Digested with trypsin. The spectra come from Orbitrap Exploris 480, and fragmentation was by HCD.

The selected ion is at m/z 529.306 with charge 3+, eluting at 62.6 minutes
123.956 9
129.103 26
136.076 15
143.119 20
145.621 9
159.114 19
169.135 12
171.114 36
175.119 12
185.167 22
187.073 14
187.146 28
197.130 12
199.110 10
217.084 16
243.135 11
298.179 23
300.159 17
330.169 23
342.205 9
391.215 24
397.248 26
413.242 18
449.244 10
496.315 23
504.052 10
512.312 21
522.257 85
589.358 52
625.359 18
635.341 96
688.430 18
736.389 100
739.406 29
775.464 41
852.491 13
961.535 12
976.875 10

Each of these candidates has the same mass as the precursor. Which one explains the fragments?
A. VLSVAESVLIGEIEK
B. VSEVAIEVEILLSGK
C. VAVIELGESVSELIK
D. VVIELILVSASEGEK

It's C: VAVIELGESVSELIK. Ion types: b and y; matched: 0 for A, 0 for B, 7 for C and 0 for D.

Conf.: secure, 99%
Ions assigned: 589.358 y5; 775.464 y7; 171.114 b2; 187.146 y3 2+; 129.103 y1-H2O; 330.169 SEL internal; 512.312 b5; 143.119 a2; 413.242 AVIE internal; 688.430 y6; 300.159 ELG internal; 961.535 y9; 342.205 VIE internal